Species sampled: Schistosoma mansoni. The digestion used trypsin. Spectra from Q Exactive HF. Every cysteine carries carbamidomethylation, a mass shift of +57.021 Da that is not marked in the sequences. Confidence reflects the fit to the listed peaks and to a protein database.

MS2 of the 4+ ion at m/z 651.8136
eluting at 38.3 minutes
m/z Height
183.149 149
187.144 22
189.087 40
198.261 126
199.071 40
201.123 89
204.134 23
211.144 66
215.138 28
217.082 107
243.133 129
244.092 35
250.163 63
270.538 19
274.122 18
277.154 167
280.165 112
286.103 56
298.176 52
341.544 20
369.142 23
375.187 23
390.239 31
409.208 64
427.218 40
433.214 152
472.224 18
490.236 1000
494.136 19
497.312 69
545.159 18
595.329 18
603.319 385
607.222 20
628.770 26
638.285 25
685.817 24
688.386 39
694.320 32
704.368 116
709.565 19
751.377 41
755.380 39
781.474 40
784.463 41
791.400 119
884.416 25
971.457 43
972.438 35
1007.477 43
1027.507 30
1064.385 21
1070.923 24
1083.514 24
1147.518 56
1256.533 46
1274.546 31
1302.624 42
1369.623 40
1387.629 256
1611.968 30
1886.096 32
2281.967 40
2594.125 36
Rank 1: TDIHKN[Deamidated]SSSESSIPLSESTIGGSNR
Probability correct: 90%
Also possible: none
PTMs: deamidation on N6
Calculated mass: 2603.2311 Da
Precursor mass error: -2.2 ppm
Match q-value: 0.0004
Protein: Putative heat shock protein (G4V8X9)
Protein positions: 40-64
Species: Schistosoma mansoni
Neutral mass: 2603.225 Da
Order not shown by the fragments: T1-D2, I3-S8, S9-S12, P14-L15, S16-E17, G22-R25
Identified fragments: 433.214 = y4, 490.236 = y5, 603.319 = y6, 704.368 = y7, 791.400 = y8, 1007.477 = y10, 217.082 = b2, 884.416 = b8, 1274.546 = b12, 1387.629 = b13, 694.320 = b13++, 472.224 = y5-H2O, 199.071 = b2-H2O, 1256.533 = b12-H2O, 628.770 = b12-H2O++, 1369.623 = b13-H2O, 189.087 = a2, 1302.624 = precursor++, 183.149 = IP-CO internal, 187.144 = TI-CO internal, 201.123 = SI internal, 211.144 = IP internal, 215.138 = TI internal, 280.165 = SIP-H2O internal, 298.176 = SIP internal, 427.218 = PLSE internal